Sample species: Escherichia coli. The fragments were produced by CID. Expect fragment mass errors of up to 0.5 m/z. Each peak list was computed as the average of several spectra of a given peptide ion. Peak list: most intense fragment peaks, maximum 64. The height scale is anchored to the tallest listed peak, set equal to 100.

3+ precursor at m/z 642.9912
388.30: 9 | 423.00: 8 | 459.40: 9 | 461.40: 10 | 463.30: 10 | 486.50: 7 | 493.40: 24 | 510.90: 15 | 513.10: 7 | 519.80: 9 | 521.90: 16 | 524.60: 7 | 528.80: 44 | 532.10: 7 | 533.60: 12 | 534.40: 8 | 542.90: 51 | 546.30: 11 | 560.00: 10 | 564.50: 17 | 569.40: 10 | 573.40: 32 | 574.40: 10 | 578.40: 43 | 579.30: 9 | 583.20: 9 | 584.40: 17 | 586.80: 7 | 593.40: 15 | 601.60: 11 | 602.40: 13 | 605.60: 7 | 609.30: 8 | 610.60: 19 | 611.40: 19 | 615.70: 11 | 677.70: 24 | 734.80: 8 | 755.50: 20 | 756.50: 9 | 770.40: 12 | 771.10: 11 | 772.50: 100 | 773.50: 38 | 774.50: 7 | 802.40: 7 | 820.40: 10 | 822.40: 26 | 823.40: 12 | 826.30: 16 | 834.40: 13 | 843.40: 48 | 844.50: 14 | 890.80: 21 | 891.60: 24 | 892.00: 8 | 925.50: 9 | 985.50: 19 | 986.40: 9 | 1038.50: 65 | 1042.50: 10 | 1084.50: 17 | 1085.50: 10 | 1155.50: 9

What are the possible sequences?
IETHLEDM[Oxidation]VAQANAQLK, near certain

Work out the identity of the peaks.
388.30 y3
459.40 y4
573.40 y5
772.50 y7
528.80 y14^3
605.60 y16^3
985.50 b8
493.40 b8^2
1084.50 b9
542.90 b9^2
1155.50 b10
578.40 b10^2
734.80 b13^2
770.40 b14^2
834.40 b15^2
755.50 y7-NH3
820.40 b7-H2O
569.40 b10-H2O^2
843.40 y15^2 or y8
574.40 y5 iso1
756.50 y7-NH3 iso1
773.50 y7 iso1
986.40 b8 iso1
1085.50 b9 iso1

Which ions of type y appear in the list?
y3, y4, y5, y7, y14 and y16.

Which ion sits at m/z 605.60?
m/z 605.60 is due to y16^3, that is, the last 16 residues (ETHLEDMVAQANAQLK), charge 3+.